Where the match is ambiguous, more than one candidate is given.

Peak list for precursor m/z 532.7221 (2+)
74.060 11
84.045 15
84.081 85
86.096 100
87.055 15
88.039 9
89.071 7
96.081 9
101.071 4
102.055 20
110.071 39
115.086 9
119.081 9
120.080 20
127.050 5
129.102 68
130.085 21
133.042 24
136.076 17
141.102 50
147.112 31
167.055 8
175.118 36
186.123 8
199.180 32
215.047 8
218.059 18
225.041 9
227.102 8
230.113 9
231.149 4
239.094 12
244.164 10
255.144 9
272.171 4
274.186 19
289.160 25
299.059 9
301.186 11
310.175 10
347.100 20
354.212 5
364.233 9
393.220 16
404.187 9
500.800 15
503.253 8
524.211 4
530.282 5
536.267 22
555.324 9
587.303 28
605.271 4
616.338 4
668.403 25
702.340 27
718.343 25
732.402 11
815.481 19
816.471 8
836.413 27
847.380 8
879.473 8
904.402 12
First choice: C[+57.0215]GEMGHFAR, 0.99
Mods: carbamidomethylation on C1 | Elemental formula: C43H65N15O13S2 | Bonds covered: 7 of 8 | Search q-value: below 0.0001 | Residues the ladder does not order: F7-A8
Fragment ions: 84.05 [imm(E-H2O)], 102.06 [imm(E)], 110.07 [imm(H)], 120.08 [imm(F)], 133.04 [a1], 175.12 [y1], 218.06 [b2], 347.10 [b3], 393.22 [y3], 524.21 [parent-NH3²⁺], 530.28 [y4], 587.30 [y5], 718.34 [y6], 847.38 [y7], 904.40 [y8]

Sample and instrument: Sample source (organism): Mytilus edulis. Sample conditions: material: digestive gland mitochondria; extract: phosphoprotein enrichment; treatment: normoxic control. Enzyme used for proteolysis: trypsin. Mass spectrometer: Q Exactive.